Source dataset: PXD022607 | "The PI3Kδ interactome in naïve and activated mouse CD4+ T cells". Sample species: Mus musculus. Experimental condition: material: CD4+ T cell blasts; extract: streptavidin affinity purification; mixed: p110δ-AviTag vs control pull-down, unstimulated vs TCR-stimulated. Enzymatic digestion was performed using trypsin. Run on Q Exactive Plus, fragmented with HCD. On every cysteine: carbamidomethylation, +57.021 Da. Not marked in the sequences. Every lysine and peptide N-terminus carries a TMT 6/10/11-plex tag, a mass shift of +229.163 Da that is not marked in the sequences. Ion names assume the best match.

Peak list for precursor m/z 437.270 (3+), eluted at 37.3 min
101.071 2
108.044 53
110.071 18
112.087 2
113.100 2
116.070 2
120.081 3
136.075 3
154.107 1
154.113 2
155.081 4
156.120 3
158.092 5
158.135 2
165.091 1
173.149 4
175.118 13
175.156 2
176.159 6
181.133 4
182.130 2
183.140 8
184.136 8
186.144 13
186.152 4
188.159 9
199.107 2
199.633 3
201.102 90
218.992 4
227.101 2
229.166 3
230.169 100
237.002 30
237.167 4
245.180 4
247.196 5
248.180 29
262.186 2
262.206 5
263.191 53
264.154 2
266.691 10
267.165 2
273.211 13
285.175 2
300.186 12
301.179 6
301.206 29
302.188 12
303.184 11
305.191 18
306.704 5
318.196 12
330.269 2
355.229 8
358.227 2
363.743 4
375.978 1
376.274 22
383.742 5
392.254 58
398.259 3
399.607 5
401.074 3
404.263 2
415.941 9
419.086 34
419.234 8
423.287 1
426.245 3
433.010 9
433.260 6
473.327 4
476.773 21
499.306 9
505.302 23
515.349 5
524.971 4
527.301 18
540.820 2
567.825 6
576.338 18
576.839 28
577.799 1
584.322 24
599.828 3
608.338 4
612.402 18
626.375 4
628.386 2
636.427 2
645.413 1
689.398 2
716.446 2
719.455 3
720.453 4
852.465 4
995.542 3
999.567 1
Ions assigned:
immonium R-NH3: 112.087
cleaved tag: 230.169
y2 2+: 266.691
a1: 273.211
b1: 301.206
y3-NH3 2+: 306.704
y4-NH3 2+: 355.229
y4 2+: 363.743
y1: 376.274
y5-NH3 2+: 383.742
y5 2+: 392.254
b2: 398.259
a3: 499.306
y7 2+: 505.302
y2-NH3: 515.349
b3: 527.301
b4: 584.322
y3-NH3: 612.402
Candidate: APEGPPRK [very high, 99%]
PTMs: only the fixed ones
Monoisotopic mass: 1308.7920 Da
Intensity explained: 34%
Observed mass: 1308.788 Da
Stretches of unproven order: none